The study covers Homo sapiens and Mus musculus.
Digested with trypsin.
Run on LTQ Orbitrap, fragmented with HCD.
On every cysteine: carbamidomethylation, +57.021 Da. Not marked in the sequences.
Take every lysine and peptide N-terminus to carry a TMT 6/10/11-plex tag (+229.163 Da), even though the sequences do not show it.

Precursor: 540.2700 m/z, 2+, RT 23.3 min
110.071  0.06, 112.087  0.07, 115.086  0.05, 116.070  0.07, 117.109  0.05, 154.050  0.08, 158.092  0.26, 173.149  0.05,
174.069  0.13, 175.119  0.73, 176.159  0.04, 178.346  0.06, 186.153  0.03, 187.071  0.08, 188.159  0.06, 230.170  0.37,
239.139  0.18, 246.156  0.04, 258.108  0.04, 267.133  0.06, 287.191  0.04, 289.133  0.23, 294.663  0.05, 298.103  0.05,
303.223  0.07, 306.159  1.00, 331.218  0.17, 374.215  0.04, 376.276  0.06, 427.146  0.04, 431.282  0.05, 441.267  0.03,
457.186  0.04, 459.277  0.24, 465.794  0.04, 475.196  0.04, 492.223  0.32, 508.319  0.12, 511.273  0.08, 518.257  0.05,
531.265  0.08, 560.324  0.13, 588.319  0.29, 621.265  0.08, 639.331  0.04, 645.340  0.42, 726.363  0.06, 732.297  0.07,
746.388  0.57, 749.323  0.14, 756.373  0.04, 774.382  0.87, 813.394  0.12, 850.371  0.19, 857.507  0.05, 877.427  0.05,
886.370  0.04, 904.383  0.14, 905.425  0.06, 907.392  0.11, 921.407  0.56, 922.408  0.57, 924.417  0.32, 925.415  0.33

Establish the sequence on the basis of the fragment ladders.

Given a precursor m/z of 540.2700 and a charge of 2+, the neutral mass equals 1078.525 Da.

y ladder, read from the C-terminal end, beginning with water plus a proton (19.018):
y1 175.119: +156.101 = R
y2 306.159: +131.040 = M
y(n) 492.223: +186.064 = tentatively W, or A + D, or E + G, order unknown
y(n) 621.265: +129.042 = E
y(n) 749.323: +128.058 = Q
Last y ion to whole peptide (MH+): 330.21 = T with the terminal +229.16

b ladder (N-terminus first), start = proton (1.007):
b1 331.218: +330.211 = T with the terminal +229.16
b2 459.277: +128.059 = Q
b3 588.319: +129.042 = E
b4 645.340: +57.021 = G
b5 774.382: +129.042 = E
b6 905.425: +131.043 = M
From the last b ion to the whole peptide (MH+, less water): 156.10 = R

TQEGEMR, calculated mass 1078.528 Da, is the peptide that was matched.

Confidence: 0.99
Fragment ions: [(112.087, "immonium R-NH3"), (158.092, "y1-NH3"), (175.119, "y1"), (187.071, "EG internal"), (230.170, "intact tag"), (258.108, "QE internal"), (289.133, "y2-NH3"), (303.223, "a1"), (306.159, "y2"), (331.218, "b1"), (431.282, "a2"), (441.267, "b2-H2O"), (459.277, "b2"), (475.196, "y4-NH3"), (492.223, "y4"), (531.265, "p-H2O 2+"), (560.324, "a3"), (588.319, "b3"), (621.265, "y5"), (645.340, "b4"), (732.297, "y6-NH3"), (746.388, "a5"), (749.323, "y6"), (756.373, "b5-H2O"), (774.382, "b5"), (877.427, "a6"), (905.425, "b6")]